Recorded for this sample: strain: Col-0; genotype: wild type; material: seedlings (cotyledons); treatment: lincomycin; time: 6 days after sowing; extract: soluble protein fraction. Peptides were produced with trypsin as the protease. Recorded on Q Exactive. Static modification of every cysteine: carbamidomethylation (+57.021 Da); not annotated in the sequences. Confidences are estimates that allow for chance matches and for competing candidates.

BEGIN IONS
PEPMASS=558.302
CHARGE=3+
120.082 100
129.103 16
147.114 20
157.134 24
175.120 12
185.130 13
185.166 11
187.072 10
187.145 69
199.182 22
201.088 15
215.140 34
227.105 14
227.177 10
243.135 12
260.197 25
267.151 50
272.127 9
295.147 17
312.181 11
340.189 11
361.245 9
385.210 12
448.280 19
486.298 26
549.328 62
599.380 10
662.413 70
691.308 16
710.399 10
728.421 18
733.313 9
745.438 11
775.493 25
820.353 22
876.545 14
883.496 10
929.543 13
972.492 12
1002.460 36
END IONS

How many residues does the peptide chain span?
Number of residues: 16.

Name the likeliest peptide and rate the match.
FFAESSGATLLTSTLK
P(correct): 0.99
Runners-up: none found

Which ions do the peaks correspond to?
120.082 is imm F | 129.103 is y1-H2O | 147.114 is y1 | 187.145 is int TL-CO | 199.182 is int LL-CO | 201.088 is int AE | 215.140 is int TL | 227.177 is int LL | 260.197 is y2 | 267.151 is a2 | 295.147 is b2 | 361.245 is y3 | 448.280 is y4 | 549.328 is y5 | 662.413 is y6 | 775.493 is y7 | 876.545 is y8

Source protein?
Alpha-L-arabinofuranosidase 1 (ASD1, Q9SG80), residues 538 to 553 (other genes whose proteins hold it: 2).

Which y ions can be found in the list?
y1, y2, y3, y4, y5, y6, y7 and y8.

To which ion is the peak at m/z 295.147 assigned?
The peak at m/z 295.147 comes from b2, that is, the first 2 residues (FF), charge 1+.

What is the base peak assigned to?
Ion imm F is the peak at m/z 120.082: the immonium ion of phenylalanine.